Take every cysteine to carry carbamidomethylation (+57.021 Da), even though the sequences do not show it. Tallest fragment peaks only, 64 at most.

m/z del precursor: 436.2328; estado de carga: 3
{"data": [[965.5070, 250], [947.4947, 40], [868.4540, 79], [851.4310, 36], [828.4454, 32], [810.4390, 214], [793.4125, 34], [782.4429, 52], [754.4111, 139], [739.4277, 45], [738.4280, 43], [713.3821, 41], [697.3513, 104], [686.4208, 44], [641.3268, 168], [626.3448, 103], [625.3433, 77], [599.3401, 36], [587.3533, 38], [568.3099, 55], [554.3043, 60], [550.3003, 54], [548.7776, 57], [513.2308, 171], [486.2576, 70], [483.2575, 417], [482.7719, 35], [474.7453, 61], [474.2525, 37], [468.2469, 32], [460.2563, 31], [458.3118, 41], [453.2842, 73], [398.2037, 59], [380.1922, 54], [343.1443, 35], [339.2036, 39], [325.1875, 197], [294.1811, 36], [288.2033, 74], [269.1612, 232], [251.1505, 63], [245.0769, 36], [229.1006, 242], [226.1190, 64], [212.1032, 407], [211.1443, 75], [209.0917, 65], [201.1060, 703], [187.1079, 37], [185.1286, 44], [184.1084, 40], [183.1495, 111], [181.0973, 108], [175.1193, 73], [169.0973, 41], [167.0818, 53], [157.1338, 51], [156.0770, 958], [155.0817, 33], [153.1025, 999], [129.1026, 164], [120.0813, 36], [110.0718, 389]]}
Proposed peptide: LPMPNLKDELH
Posterior probability: 99%
Runners-up: none found
Mods: none
Chemical formula: C58H95N15O17S
Species: Homo sapiens
Stretches of unproven order: L1-P2
Annotation: 156.0770 -> y(1) +H, 269.1612 -> y(2) +L, 398.2037 -> y(3) +E, 513.2308 -> y(4) +D, 641.3268 -> y(5) +K, 754.4111 -> y(6) +L, 868.4540 -> y(7) +N, 965.5070 -> y(8) +P, 483.2575 -> y(8)^2+, 548.7776 -> y(9)^2+ +M, 211.1443 -> b(2) +LP, 251.1505 -> y(2)-18, 380.1922 -> y(3)-18, 851.4310 -> y(7)-17, 947.4947 -> y(8)-18, 474.2525 -> y(8)-18^2+, 474.7453 -> y(8)-17^2+, 183.1495 -> a(2), 184.1084 -> internal-PN-28, 201.1060 -> internal-PM-28, 212.1032 -> internal-PN, 229.1006 -> internal-PM, 245.0769 -> internal-DE, 325.1875 -> internal-PNL, 343.1443 -> internal-MPN, 453.2842 -> internal-PNLK, 486.2576 -> internal-LKDE, 568.3099 -> internal-PNLKD, 697.3513 -> internal-PNLKDE, 110.0718 -> imm. H

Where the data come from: Sample organism: Homo sapiens. For these spectra the fragmentation method was HCD.